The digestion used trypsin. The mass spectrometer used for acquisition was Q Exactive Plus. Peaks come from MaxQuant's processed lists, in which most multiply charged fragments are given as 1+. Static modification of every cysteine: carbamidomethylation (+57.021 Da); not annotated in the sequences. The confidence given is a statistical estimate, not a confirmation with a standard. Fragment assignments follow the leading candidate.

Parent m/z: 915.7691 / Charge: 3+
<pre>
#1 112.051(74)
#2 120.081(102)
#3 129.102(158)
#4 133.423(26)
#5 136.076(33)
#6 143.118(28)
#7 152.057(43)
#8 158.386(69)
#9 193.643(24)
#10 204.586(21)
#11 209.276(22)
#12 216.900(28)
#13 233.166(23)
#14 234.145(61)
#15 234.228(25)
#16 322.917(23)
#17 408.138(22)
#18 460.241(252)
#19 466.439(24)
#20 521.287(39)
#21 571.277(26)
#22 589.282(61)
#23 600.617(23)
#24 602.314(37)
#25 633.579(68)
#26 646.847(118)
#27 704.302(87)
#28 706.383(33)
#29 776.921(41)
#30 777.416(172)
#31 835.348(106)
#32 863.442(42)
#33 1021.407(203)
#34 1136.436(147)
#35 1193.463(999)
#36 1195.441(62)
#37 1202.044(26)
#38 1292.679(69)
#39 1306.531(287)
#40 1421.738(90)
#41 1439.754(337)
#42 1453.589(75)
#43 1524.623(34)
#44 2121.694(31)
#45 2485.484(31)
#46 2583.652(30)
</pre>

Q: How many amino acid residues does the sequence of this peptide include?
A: 25 residues long.

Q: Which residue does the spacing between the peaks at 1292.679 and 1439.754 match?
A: Peak-to-peak difference 147.075; matches phenylalanine (F), residue mass 147.068.

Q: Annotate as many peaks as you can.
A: imm. F 120.081, y(1)-H2O 129.102, imm. Y 136.076, a(2) 143.118, y(2) 234.145, y(4) 460.241, b(10)-NH3²⁺ 521.287, y(5)-H2O 571.277, y(5) 589.282, b(6) 602.314, b(12)²⁺ 646.847, y(6) 704.302, b(14)²⁺ 776.921, y(7) 835.348, y(9) 1021.407, y(10) 1136.436, y(11) 1193.463, b(12) 1292.679, y(12) 1306.531, b(13)-H2O 1421.738, b(13) 1439.754, y(13) 1453.589

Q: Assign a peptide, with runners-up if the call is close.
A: GLKDTSKQTVYAFLGDGEMDEPESK, probability 0.99

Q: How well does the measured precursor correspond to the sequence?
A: The mass error is +0.1 ppm, as the calculated m/z is 915.7690.